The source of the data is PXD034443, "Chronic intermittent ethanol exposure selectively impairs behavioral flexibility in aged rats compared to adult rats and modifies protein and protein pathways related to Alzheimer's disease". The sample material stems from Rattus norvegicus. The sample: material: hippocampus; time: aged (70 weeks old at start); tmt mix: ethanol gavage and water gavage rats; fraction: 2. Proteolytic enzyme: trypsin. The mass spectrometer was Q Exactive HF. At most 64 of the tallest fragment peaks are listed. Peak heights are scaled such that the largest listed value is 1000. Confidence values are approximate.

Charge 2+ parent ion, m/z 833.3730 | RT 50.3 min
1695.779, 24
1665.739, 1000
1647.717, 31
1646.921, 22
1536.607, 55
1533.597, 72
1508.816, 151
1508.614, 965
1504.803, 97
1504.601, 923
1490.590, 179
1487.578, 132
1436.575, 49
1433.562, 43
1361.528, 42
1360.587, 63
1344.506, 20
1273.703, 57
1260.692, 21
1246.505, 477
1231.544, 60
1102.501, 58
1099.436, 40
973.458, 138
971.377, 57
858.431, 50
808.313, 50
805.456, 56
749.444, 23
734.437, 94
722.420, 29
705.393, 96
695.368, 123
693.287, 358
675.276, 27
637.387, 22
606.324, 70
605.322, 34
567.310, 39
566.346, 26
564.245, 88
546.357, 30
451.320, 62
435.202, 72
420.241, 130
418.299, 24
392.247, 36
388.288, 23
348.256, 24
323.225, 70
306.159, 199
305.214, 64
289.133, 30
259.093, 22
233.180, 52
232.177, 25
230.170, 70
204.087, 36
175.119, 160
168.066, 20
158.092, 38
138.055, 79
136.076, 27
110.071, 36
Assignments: 175.119: y1; 306.159: y2; 435.202: y3; 564.245: y4; 693.287: y5; 808.313: y6; 971.377: y7; 1099.436: y8; 1246.505: y9; 420.241: b1; 567.310: b2; 695.368: b3; 858.431: b4; 973.458: b5; 1102.501: b6; 1231.544: b7; 1360.587: b8; 158.092: y1-NH3; 289.133: y2-NH3; 675.276: y5-H2O; 392.247: a1; 1665.739: precursor; 136.076: imm. Y; 305.214: intact tag
Best candidate: [+304.2071]-DFQYN[+0.9840]EEEMR
Certainty: very high
Elemental formula: C65[13C]7H105N15[15N]2O26S | Matched intensity: 46% | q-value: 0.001 | Order taken from the database: none